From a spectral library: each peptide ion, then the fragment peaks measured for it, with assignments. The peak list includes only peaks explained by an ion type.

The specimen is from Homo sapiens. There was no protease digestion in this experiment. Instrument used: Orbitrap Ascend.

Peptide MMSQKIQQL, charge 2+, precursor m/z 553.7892
132.1020/5 = y1
235.0936/39 = a2
242.1499/19 = y2-H2O
243.1339/18 = y2-NH3
260.1614/8 = y2
263.0887/12 = b2
344.1937/8 = internal-SQK
350.1197/4 = b3
370.2103/8 = y3-H2O
371.1935/5 = y3-NH3
388.2188/6 = y3
422.7505/3 = y7²⁺
457.2778/12 = internal-SQKI
544.7903/3 = precursor-H2O²⁺
612.3741/6 = y5-NH3
629.4023/11 = y5
701.3469/5 = b6-H2O
719.3599/10 = b6
740.4310/4 = y6-NH3
757.4573/9 = y6
827.4679/25 = y7-NH3
844.4910/100 = y7
847.4169/16 = b7
958.5062/7 = y8-NH3
975.5366/26 = y8
ID confidence: 0.99

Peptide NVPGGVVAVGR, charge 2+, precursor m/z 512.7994
127.0870/1 = internal-PG-CO
155.0815/2 = internal-PG
175.1193/2 = y1
186.1238/18 = a2
212.1030/1 = internal-PGG
214.1184/2 = b2
283.1773/3 = a3
311.1718/4 = b3
402.2470/3 = y4
501.3159/6 = y5
657.4053/2 = y7
714.4260/12 = y8
811.4778/100 = y9
ID confidence: 0.99